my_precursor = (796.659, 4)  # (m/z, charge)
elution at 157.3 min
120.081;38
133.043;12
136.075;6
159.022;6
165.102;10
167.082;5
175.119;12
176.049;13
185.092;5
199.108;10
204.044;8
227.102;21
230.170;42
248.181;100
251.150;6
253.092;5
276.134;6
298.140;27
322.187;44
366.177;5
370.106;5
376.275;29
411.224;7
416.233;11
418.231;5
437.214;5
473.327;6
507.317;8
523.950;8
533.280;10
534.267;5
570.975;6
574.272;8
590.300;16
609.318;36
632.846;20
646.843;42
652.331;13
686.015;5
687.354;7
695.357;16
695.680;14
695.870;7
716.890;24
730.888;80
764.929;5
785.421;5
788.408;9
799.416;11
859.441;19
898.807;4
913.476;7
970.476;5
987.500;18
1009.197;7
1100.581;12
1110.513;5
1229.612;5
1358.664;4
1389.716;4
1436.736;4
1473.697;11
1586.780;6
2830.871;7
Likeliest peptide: (+229.16)-GEPGERGPP(+15.99)GLPAHLDEELQATLHDFR (confidence 35%) or (+229.16)-GEP(+15.99)GERGPPGLPAHLDEELQATLHDFR (confidence 35%) or other (confidence 30%)
Precursor neutral mass: 3182.607 Da
Peak annotations for the leading candidate:
Imm-F	120.08
y1	175.12
internal EP-CO	199.11
internal EP	227.10
intact tag	230.17
internal HL	251.15
internal HD	253.09
y2	322.19
internal HLD	366.18
b2	416.23
y3	437.21
b14³⁺	533.28
internal PAHLD	534.27
b15³⁺	570.98
y4	574.27
b10²⁺	590.30
b16³⁺	609.32
b11²⁺	646.84
b17³⁺	652.33
y5	687.35
b13²⁺	730.89
y6	788.41
b14²⁺	799.42
y7	859.44
b16²⁺	913.48
y8-NH3	970.48
y8	987.50
y9	1100.58
y11	1358.66
y12	1473.70
y13	1586.78

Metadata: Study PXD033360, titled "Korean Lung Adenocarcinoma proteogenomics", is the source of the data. Sample from Homo sapiens. Recorded for this sample: material: lung tissue; clinical group: never-smoker lung adenocarcinoma without EGFR or ALK alteration; extract: tryptic peptides, high-pH reversed-phase fraction, global proteome; fraction: 19. The digestion used trypsin. Fragmentation by HCD; spectra measured on Q Exactive.